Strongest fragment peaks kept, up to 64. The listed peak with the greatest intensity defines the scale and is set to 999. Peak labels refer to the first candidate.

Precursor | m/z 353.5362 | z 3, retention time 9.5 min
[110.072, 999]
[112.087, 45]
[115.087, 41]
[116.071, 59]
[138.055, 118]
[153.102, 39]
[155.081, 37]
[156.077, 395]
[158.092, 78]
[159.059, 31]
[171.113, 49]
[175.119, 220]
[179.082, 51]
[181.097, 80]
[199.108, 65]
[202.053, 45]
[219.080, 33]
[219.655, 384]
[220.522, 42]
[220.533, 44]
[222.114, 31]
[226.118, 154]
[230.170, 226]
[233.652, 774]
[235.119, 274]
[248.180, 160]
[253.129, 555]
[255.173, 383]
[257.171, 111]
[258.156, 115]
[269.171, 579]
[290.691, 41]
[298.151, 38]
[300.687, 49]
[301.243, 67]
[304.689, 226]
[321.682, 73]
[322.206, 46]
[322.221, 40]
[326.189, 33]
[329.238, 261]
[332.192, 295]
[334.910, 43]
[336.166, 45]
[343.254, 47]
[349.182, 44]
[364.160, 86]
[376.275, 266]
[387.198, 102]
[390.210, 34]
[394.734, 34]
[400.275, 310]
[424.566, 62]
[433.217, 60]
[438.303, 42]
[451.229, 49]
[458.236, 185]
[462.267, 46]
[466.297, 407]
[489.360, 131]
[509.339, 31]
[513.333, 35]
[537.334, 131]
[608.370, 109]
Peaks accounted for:
y(1)+	156.077
y(2)+	253.129
y(4)+	451.229
y(4)++	226.118
b(1)+	329.238
b(2)+	466.297
b(2)++	233.652
b(3)+	537.334
b(3)++	269.171
b(4)+	608.370
b(4)++	304.689
y(2)-H2O+	235.119
y(3)-H2O+	336.166
y(4)-H2O+	433.217
b(6)-H2O++	394.734
a(1)+	301.243
a(2)+	438.303
a(3)+	509.339
internal PT-CO	171.113
internal PT-H2O	181.097
internal PT	199.108
imm(H)	110.072
cleaved tag	230.170
Interpretation: (tmt)-VHAAPTPH [95%]
Modifications: a TMT 6/10/11-plex tag on the N-terminus
Molecular formula: C45[13C]4H76N13[15N]O12
Cleavages seen: 6 of 7
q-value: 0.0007
Protein: Sulfotransferase (DQK91_10535, A0A6P1ZGW5)
Cleavage: one end was not made by the enzyme
Order taken from the database: P5-T6

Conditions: The biological source of the sample is Oceanidesulfovibrio marinus. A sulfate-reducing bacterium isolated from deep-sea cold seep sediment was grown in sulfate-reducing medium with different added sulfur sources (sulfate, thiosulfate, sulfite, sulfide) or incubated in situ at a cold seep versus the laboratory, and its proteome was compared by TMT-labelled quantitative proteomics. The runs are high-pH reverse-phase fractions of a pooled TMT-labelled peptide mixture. Experimental condition: run type: fraction series; strain: CS1; material: cells. Protein cleavage by trypsin. Which instrument and fragmentation? Q Exactive Plus and HCD.